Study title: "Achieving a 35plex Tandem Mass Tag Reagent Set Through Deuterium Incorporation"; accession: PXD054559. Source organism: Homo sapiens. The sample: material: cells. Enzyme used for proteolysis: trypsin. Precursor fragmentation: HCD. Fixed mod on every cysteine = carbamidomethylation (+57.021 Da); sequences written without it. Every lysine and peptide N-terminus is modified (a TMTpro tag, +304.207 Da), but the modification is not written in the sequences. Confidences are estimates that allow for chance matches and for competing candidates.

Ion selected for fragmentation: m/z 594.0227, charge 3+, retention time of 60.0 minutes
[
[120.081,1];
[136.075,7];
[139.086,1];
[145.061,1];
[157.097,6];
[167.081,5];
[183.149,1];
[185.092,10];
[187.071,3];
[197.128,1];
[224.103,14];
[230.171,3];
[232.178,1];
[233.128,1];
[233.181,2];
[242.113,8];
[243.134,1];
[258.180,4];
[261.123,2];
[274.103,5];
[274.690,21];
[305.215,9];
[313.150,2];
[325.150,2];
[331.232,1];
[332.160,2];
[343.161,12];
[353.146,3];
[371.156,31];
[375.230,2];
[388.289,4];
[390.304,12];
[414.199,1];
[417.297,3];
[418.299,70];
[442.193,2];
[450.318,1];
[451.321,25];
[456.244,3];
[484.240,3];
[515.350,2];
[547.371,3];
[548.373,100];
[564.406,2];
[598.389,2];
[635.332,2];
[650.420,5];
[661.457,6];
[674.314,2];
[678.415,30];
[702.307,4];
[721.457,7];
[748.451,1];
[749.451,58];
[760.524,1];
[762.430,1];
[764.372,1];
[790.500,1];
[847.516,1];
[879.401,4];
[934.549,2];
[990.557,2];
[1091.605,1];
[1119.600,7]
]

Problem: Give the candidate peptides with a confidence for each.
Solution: IPYAPSGEIPK
Reliability: 99%

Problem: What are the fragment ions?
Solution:
  451.32 y1
  548.37 y2
  274.69 y2++
  661.46 y3
  331.23 y3++
  790.50 y4
  847.52 y5
  934.55 y6
  418.30 b1
  515.35 b2
  678.42 b3
  749.45 b4
  990.56 b7
  1119.60 b8
  390.30 a1
  650.42 a3
  721.46 a4
  1091.61 a8
  145.06 internal SG
  157.10 internal PS-CO
  167.08 internal PS-H2O
  185.09 internal PS
  187.07 internal GE
  224.10 internal PSG-H2O
  233.13 internal PY-CO
  242.11 internal PSG
  243.13 internal EI
  261.12 internal PY
  274.10 internal SGE
  313.15 internal APSG
  332.16 internal PYA
  371.16 internal PSGE
  484.24 internal PSGEI
  136.08 Imm-Y
  305.22 tag ion

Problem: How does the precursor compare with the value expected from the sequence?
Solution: The computed m/z is 594.0215; the error is therefore +2.0 ppm.

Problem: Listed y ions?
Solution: y1, y2, y3, y4, y5 and y6.

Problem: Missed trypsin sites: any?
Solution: No, none.